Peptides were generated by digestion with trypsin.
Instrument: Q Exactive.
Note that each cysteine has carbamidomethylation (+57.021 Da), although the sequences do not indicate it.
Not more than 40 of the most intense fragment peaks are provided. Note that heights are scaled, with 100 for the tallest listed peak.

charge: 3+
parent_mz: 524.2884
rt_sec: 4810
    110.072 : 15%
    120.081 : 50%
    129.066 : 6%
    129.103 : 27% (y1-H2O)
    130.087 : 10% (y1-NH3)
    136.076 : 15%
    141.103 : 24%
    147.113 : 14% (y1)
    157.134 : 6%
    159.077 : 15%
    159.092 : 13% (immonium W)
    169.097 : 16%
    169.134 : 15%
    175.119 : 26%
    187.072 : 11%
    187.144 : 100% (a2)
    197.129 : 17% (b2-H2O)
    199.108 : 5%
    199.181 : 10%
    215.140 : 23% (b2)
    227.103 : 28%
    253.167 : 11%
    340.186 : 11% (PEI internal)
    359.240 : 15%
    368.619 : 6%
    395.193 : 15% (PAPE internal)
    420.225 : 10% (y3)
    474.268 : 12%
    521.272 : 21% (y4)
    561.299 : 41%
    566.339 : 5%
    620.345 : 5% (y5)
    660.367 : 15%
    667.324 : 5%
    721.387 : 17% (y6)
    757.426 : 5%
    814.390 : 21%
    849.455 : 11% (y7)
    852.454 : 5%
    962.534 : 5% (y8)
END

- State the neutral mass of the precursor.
  (m/z − 1.00728) × 3 = 1569.843 Da.

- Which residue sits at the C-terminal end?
  The residue is lysine (K).

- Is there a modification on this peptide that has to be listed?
  No modifications to list.

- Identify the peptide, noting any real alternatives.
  {"TIPAPEIQTVTSWK": "99%"}
Likely interfering peptide: MIDHIGFPVSDLAR, charge 3, m/z 524.27; its peaks: 175.119 [y1], 359.240 [y3], 474.268 [y4], 561.299 [y5], 660.367 [y6], 667.324 [b6], 757.426 [y7], 814.390 [b7]